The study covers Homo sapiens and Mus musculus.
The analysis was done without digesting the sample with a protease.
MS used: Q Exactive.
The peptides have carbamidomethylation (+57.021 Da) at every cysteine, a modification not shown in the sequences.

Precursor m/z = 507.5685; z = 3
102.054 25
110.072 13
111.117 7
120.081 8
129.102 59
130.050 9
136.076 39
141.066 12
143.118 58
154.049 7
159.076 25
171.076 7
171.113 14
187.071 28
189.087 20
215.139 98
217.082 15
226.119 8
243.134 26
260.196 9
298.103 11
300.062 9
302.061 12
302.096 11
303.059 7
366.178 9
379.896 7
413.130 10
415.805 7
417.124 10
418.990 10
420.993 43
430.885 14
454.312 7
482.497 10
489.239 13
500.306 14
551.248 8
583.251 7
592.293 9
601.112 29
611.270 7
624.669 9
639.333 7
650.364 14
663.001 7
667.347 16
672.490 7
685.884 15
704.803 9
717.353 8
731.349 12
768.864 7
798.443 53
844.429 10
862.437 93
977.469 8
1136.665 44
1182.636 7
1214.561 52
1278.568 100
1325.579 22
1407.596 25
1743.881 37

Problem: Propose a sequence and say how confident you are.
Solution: LEGEDDPDRSM(+15.99)KL [confident]

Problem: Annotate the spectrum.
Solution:
  260.196 y2+
  650.364 y5+
  862.437 y7+
  977.469 y8+
  489.239 y8++
  611.270 y10++
  1278.568 y11+
  1407.596 y12+
  243.134 b2+
  798.443 y7-CH4SO+
  844.429 y7-H2O+
  1214.561 y11-CH4SO+
  1325.579 b12-CH4SO+
  215.139 a2+
  302.096 int GED
  417.124 int GEDD
  731.349 int PDRSM(+15.99)K
  102.054 imm. E

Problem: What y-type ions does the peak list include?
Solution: y2, y5, y7, y8, y10, y11 and y12.

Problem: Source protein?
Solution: Chromogranin-A (Chga, P26339, Mus musculus), residues 374 to 386.

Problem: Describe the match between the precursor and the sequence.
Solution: theoretical_mz=507.5681; error=+0.8 ppm.